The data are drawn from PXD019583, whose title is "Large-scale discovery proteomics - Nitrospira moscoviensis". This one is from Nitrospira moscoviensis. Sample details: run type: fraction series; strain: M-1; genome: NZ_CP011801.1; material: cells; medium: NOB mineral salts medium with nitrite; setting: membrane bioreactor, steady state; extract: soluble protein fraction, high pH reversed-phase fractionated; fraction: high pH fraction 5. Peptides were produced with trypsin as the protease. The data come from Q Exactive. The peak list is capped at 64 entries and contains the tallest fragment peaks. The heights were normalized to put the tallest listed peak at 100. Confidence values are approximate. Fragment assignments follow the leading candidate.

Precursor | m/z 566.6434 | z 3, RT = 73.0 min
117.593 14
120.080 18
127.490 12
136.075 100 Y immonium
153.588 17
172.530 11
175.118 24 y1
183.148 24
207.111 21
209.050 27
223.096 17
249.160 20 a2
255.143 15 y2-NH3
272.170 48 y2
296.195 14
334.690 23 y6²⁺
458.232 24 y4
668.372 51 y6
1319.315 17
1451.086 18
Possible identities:
1) YLLAAEAVGAAPLGEPR (strong, 90%)
Chemical formula: C77H124N20O23 | Monoisotopic mass: 1696.9148 Da | Precursor error: -3.8 ppm | Matched intensity: 59% | Source protein: Putative Lipopolysaccharide heptosyltransferase II (NITMOv2_3526, A0A0K2GG45) | Protein positions: 138-154 | Observed mass: 1696.908 Da | Residues whose order the peaks leave open: Y1-A11, P12-L13, G14-E15